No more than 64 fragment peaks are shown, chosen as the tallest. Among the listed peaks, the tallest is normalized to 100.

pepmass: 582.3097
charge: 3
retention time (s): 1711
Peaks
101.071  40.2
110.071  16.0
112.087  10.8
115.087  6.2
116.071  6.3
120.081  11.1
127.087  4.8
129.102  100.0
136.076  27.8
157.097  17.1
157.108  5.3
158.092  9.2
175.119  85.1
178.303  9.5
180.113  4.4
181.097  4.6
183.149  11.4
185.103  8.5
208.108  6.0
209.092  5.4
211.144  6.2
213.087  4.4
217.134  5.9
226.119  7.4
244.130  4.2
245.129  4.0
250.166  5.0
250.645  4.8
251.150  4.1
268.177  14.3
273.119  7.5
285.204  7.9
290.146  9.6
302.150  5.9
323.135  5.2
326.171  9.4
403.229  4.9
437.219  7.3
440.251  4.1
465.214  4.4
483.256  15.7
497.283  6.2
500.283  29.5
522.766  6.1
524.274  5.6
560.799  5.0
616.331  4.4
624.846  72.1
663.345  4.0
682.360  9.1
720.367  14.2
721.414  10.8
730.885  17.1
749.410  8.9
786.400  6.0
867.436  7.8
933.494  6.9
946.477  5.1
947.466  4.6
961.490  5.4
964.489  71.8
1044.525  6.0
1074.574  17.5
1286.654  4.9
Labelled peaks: y1 = 175.12; y2 = 290.15; y3 = 403.23; y4 = 500.28; y4(2+) = 250.65; y5 = 663.35; y6 = 720.37; y7 = 867.44; y8 = 964.49; y9(2+) = 560.80; y10(2+) = 624.85; y11(2+) = 682.36; y12(2+) = 730.89; b2 = 157.10; y1-H2O = 157.11; y1-NH3 = 158.09; y2-NH3 = 273.12; y4-NH3 = 483.26; y8-H2O = 946.48; y8-NH3 = 947.47; y10-NH3(2+) = 616.33; y13-NH3(2+) = 786.40; a2 = 129.10; int(PL-CO) = 183.15; int(PL) = 211.14; int(PD) = 213.09; int(PF-CO) = 217.13; int(QP) = 226.12; int(DK) = 244.13; int(PF) = 245.13; int(KR) = 285.20; int(PFG) = 302.15; int(PLD) = 326.17; int(PFGY) = 465.21; int(PDKR) = 497.28; Q immonium = 101.07; R-NH3 immonium = 112.09; F immonium = 120.08; Y immonium = 136.08
Leading candidate: GVQPDKRPFGYPLDR
ID confidence: high, 99%
Modifications: none | Elemental formula: C79H121N23O22 | Monoisotopic mass: 1743.9057 Da | Precursor mass error: +0.9 ppm | Neutral mass: 1743.907 Da

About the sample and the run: Species: Scylla paramamosain. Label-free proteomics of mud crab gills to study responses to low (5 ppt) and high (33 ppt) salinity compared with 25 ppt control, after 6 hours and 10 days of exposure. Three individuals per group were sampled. Proteins were proteolysed with trypsin. Instrument: Orbitrap Fusion Lumos (fragmentation by HCD).